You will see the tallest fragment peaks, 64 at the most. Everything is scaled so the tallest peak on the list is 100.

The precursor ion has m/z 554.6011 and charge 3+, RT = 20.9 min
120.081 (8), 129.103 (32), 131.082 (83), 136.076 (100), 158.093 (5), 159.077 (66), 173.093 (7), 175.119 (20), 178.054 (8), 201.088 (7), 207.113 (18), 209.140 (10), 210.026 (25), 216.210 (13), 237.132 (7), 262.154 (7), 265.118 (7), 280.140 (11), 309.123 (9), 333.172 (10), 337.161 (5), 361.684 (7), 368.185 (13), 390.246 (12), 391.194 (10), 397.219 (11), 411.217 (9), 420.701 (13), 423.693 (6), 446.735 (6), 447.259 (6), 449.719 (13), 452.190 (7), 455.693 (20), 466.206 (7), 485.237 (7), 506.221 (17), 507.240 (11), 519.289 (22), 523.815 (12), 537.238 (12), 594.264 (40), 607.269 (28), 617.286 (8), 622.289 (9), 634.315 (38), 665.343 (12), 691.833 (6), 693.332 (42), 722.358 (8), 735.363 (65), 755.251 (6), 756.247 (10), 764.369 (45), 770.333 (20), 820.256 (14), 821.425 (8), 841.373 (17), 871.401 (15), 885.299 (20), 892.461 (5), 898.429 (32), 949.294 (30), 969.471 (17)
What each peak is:
| m/z | ion |
|---|---|
| 390.246 | y3 +SRK |
| 519.289 | y4 +E |
| 634.315 | y5 +D |
| 735.363 | y6 +T |
| 368.185 | y6^2+ |
| 898.429 | y7 +Y |
| 449.719 | y7^2+ |
| 969.471 | y8 +A |
| 485.237 | y8^2+ |
| 691.833 | y13^2+ |
| 507.240 | y14^3+ +H |
| 280.140 | b3 +AAH |
| 337.161 | b4 +G |
| 466.206 | b5 +E |
| 537.238 | b6 +A |
| 594.264 | b7 +G |
| 693.332 | b8 +V |
| 764.369 | b9 +A |
| 129.103 | y1-H2O |
| 617.286 | y5-NH3 |
| 173.093 | int EA-CO |
| 201.088 | int EA |
| 265.118 | int YT |
| 136.076 | Imm-Y |
Ranked matches:
  AAHGEAGVAYTDESRK, probability 0.99
Mods: none; Chemical formula: C69H108N22O26; Monoisotopic mass: 1660.7805 Da; Explained intensity: 48%; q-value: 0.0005; Observed mass: 1660.781 Da; Specificity: one end was not made by the enzyme; Stretches of unproven order: S14-K16

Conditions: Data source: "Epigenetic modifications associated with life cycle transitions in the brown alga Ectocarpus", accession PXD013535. The sample derives from Ectocarpus siliculosus. Sample conditions: strain: Ec32; material: histones from isolated nuclei; extract: acid-extracted histones, SDS-PAGE gel band, protease digest. The proteins were cleaved with trypsin. Precursors were fragmented using HCD; instrument: Q Exactive HF-X.